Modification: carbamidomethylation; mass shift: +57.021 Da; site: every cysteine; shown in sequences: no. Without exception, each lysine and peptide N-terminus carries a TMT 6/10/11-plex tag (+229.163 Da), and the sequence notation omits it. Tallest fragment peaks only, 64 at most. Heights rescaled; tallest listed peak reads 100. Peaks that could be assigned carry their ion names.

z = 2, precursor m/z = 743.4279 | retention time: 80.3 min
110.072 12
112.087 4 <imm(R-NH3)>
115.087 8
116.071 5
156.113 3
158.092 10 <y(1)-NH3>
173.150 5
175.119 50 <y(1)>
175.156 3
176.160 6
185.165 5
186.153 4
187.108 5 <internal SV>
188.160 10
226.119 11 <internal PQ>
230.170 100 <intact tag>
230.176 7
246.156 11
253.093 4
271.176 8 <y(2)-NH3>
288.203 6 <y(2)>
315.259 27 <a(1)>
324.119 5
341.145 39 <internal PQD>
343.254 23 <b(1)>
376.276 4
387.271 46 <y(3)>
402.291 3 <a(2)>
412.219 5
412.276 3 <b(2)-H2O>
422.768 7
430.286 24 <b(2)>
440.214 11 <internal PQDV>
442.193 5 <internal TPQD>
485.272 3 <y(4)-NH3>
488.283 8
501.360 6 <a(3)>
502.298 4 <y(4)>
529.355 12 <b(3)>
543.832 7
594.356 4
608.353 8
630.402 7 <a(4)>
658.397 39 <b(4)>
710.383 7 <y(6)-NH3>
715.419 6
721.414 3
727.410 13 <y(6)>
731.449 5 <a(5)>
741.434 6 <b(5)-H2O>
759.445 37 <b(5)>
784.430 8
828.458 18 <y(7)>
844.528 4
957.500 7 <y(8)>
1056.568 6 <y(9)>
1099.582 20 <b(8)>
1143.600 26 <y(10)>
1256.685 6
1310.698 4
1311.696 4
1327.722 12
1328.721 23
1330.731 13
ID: ISVETPQDVLR
Assignment confidence: very strong, 99%
Modifications: only the fixed ones; Chemical formula: C62[13C]4H113N16[15N]O21; Theoretical neutral mass: 1484.8401 Da; Matched intensity: 73%; Neutral mass: 1484.841 Da; Peptide ends: one end was not made by the enzyme; Stretches of unproven order: P6-Q7

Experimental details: Sample source (organism): Homo sapiens. Recorded for this sample: run type: fraction series; material: cells; fraction: 3. The digest was prepared with trypsin. Acquisition: HCD on Q Exactive HF.